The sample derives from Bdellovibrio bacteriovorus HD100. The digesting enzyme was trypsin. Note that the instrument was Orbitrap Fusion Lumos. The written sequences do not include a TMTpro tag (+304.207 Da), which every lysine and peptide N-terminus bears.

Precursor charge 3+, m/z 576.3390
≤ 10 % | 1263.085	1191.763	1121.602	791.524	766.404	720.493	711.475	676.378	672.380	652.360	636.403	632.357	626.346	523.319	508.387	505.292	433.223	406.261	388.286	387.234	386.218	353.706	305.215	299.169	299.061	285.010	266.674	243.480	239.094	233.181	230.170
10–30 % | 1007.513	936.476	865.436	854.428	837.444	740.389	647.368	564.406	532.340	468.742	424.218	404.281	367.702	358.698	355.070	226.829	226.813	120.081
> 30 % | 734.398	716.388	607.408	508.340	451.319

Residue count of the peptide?
Number of residues: 11.

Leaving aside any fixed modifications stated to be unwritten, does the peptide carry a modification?
No, none.

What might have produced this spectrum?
{"VQDSMAALVGK": "firm"}

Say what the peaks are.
{"intact tag": 305.215, "b1": 404.281, "y1": 451.319, "y2": 508.340, "b2": 532.340, "y3": 607.408, "b3": 647.368, "b4-H2O": 716.388, "y4": 720.493, "b4": 734.398, "y5": 791.524, "a5": 837.444, "b5": 865.436, "b6": 936.476, "b7": 1007.513}

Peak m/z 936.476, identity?
The annotation at m/z 936.476 is b6, which stands for the first 6 residues (VQDSMA), charge 1+.

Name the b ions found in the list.
b1, b2, b3, b4, b5, b6 and b7.